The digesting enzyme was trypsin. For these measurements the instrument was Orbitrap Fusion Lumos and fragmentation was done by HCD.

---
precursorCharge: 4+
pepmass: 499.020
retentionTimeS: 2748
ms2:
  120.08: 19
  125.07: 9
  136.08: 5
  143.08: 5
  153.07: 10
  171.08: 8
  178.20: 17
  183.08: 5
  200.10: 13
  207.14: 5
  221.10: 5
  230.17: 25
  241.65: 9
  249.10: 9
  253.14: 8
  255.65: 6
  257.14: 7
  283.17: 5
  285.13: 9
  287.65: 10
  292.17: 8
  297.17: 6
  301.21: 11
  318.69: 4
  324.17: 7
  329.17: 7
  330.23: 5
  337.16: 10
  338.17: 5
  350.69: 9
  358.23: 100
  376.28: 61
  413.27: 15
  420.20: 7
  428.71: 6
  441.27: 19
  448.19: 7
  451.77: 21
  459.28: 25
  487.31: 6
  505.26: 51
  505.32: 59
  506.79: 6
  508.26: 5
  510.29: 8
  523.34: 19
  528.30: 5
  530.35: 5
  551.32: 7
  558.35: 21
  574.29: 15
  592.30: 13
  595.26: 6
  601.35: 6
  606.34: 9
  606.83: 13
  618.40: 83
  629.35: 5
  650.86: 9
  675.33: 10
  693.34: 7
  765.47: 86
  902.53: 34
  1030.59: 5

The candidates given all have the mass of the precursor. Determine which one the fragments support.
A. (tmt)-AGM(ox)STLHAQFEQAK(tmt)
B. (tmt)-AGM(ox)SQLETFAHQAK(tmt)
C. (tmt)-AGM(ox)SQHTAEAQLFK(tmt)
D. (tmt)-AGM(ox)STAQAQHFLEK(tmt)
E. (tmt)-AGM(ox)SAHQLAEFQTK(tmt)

Choose D, (tmt)-AGM(ox)STAQAQHFLEK(tmt).

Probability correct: 0.99
Assignments: b2 (358.23), y4 (765.47), y3 (618.40), y1 (376.28), y2 (505.32), b3 (505.26), y5 (902.53), whole tag (230.17), y5²⁺ (451.77), b3-CH4SO (441.27), imm(F) (120.08), b4-H2O (574.29), y8-NH3²⁺ (606.83), internal AQ (200.10), b4 (592.30), b1 (301.21), internal AQH (337.16), b5-H2O (675.33), internal HF (285.13), y9²⁺ (650.86), y8-H2O²⁺ (606.34), internal HF-CO (257.14), b5 (693.34), y7²⁺ (551.32), y6-H2O²⁺ (506.79), y2-H2O (487.31), y6 (1030.59), a2 (330.23), b5-CH4SO (629.35), b4-CH4SO (528.30)